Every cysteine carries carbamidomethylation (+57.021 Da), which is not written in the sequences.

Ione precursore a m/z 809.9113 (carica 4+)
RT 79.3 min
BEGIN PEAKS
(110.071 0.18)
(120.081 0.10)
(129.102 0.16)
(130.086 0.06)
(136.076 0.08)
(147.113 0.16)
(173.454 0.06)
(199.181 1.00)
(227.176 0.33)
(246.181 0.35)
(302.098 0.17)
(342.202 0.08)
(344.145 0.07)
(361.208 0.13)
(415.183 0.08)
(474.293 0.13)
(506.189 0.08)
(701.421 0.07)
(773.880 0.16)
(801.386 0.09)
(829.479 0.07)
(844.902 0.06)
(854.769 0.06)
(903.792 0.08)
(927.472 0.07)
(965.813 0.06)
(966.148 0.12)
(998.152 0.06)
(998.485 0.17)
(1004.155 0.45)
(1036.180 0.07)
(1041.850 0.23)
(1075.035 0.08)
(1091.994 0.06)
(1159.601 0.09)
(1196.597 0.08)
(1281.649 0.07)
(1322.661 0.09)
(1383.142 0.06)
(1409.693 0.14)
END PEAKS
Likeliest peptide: ILDDAFGIDKGLMTTVHSYTNDQNILDVK (prob. 0.99)
Modifications: none | Precursor error: +2.8 ppm | Bonds covered: 18 of 28 | Protein match: Glyceraldehyde-3-phosphate dehydrogenase (gapA, A0AA86AL51) | Location: 162-190 | Order taken from the database: G7-I8, D9-K10, G11-V16, T20-D22, N24-I25
Marked peaks: 110.071 [H immonium] | 120.081 [F immonium] | 129.102 [y1-H2O] | 130.086 [y1-NH3] | 136.076 [Y immonium] | 147.113 [y1] | 199.181 [a2] | 227.176 [b2] | 246.181 [y2] | 302.098 [int. DDA] | 342.202 [b3] | 344.145 [int. LDD] | 361.208 [y3] | 415.183 [int. LDDA] | 474.293 [y4] | 701.421 [y6] | 773.880 [y13²⁺] | 829.479 [y7] | 854.769 [y23³⁺] | 903.792 [y24³⁺] | 927.472 [y25³⁺] | 965.813 [y26³⁺] | 966.148 [y26³⁺ iso1] | 1004.155 [y27³⁺] | 1041.850 [y28³⁺] | 1075.035 [y19²⁺] | 1159.601 [y10] | 1196.597 [y21²⁺] | 1281.649 [y23²⁺] | 1322.661 [y11] | 1409.693 [y12]

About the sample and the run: Organisms in this study: Sulfurospirillum multivorans and Sulfurospirillum cavolei NBRC 109482. Conditions of this sample: material: cells; extract: crude extract, short SDS gel cleanup. Proteins were digested with trypsin. The measurements used Orbitrap Fusion as the mass spectrometer and HCD for fragmentation.